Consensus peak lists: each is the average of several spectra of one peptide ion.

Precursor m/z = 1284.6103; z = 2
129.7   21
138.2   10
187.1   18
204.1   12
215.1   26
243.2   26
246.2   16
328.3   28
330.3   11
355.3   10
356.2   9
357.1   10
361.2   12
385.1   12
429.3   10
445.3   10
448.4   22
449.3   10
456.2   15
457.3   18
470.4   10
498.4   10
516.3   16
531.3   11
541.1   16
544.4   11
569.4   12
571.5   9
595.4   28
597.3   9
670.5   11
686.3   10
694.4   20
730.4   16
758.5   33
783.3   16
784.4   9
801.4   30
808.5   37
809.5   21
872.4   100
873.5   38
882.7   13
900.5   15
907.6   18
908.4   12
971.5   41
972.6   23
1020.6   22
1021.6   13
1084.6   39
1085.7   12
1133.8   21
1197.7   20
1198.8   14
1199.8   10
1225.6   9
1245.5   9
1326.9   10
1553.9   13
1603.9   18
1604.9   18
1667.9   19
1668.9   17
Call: DVLESADAVN(deam)NNQLLVNYM(ox)SDVK (40%); or DVLESADAVNNNQ(deam)LLVNYM(ox)SDVK (35%); or DVLESADAVNN(deam)NQLLVNYM(ox)SDVK (10%); or DVLESADAVNNN(deam)QLLVNYM(ox)SDVK (10%)
The peaks do not settle the modification site.
Annotation under the best match:
m/z 187.1: a2
m/z 215.1: b2
m/z 246.2: y2
m/z 328.3: b3
m/z 361.2: y3
m/z 429.3: a4
m/z 448.4: y4
m/z 457.3: b4
m/z 516.3: a5
m/z 544.4: b5
m/z 595.4: y5
m/z 597.3: b6-H2O
m/z 730.4: b7
m/z 758.5: y6
m/z 783.3: b8-H2O
m/z 784.4: b8-H2O iso1
m/z 801.4: b8
m/z 872.4: y7
m/z 873.5: y7 iso1
m/z 900.5: b9
m/z 971.5: y8
m/z 972.6: y8 iso1
m/z 1084.6: y9
m/z 1085.7: y9 iso1
m/z 1197.7: y10
m/z 1198.8: y10 iso1
m/z 1225.6: b12-H2O
m/z 1553.9: y13
m/z 1668.9: y14

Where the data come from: Organism: Zea mays. Spectra were acquired by HCD fragmentation. Fragment m/z values are accurate only to about 0.5.